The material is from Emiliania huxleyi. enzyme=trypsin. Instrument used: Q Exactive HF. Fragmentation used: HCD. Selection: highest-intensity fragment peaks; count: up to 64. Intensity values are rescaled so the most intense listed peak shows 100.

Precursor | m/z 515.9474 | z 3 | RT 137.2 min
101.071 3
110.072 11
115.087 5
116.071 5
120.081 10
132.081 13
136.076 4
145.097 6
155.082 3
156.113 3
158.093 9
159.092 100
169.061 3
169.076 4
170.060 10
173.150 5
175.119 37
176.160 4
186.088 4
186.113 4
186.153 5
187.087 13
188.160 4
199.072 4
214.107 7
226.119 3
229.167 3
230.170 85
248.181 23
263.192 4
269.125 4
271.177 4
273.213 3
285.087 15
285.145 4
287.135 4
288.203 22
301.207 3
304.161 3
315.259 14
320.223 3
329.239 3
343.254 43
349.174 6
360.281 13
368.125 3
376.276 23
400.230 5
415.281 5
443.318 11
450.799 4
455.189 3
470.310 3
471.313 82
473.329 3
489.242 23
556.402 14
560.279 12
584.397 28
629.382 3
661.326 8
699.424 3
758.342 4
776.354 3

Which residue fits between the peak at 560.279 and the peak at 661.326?
The spacing comes out at 101.047. That corresponds to threonine (T), residue mass 101.048.

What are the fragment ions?
101.07 immonium Q, 158.09 y1-NH3, 159.09 immonium W, 175.12 y1, 186.09 int(GQ), 230.17 intact tag, 287.14 y2-NH3, 304.16 y2, 315.26 a1, 343.25 b1, 443.32 a2, 471.31 b2, 489.24 y4, 556.40 a3, 560.28 y5, 584.40 b3, 661.33 y6, 758.34 y7-H2O, 776.35 y7

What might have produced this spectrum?
(tmt)-LQIWDTAGQER (confidence 0.98)

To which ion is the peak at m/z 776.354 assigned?
It is y7 at m/z 776.354: the last 7 residues (DTAGQER), charge 1+.

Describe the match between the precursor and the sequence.
Theoretical m/z 515.9456; mass error +3.5 ppm.

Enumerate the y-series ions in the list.
y1, y2, y4, y5, y6 and y7.

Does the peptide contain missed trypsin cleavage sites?
No.